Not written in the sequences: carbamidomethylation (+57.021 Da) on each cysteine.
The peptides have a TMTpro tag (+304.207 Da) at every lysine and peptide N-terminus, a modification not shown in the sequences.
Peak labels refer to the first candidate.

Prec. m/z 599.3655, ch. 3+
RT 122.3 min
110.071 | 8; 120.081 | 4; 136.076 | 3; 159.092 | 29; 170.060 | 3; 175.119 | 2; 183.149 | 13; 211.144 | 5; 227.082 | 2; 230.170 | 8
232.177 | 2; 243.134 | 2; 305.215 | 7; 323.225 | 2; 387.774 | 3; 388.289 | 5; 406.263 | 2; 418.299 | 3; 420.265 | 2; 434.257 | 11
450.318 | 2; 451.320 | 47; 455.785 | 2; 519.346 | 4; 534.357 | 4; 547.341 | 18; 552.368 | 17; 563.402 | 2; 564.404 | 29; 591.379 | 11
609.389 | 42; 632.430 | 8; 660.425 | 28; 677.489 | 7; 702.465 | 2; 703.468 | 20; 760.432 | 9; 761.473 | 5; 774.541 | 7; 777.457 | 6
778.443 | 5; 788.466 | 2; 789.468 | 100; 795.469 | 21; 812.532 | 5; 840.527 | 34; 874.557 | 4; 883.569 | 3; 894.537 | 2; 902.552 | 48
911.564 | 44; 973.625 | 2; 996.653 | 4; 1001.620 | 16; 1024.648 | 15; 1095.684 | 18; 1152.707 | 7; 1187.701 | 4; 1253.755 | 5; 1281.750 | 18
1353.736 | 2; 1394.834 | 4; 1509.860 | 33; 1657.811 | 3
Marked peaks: {"451.320": "y(1)", "552.368": "y(2)", "609.389": "y(3)", "795.469": "y(4)", "894.537": "y(5)", "434.257": "b(1)", "547.341": "b(2)", "660.425": "b(3)", "789.468": "b(4)", "902.552": "b(5)", "1001.620": "b(6)", "1187.701": "b(7)", "534.357": "y(2)-H2O", "591.379": "y(3)-H2O", "777.457": "y(4)-H2O", "778.443": "y(4)-NH3", "406.263": "a(1)", "519.346": "a(2)", "632.430": "a(3)", "761.473": "a(4)", "874.557": "a(5)", "973.625": "a(6)", "243.134": "internal LE", "159.092": "W immonium", "305.215": "whole tag"}
Leading candidate: ELLELVWGTK
Confidence: 99%
Other possibilities: none close
Formula: C72[13C]14H140N14[15N]4O22
Bond coverage: 9 of 9
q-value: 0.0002
Protein match: Ubiquitin carboxyl-terminal hydrolase MINDY-3 (Mindy3, Q9CV28)
Measured neutral mass: 1795.075 Da

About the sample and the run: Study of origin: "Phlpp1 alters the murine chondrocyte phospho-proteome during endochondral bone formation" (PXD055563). In terms of species, the sample is from Mus musculus. Sample details: material: chondrocytes; extract: total protein (unenriched); fraction: 07. The digesting enzyme was trypsin. The mass spectrometer used for acquisition was Orbitrap Fusion Lumos.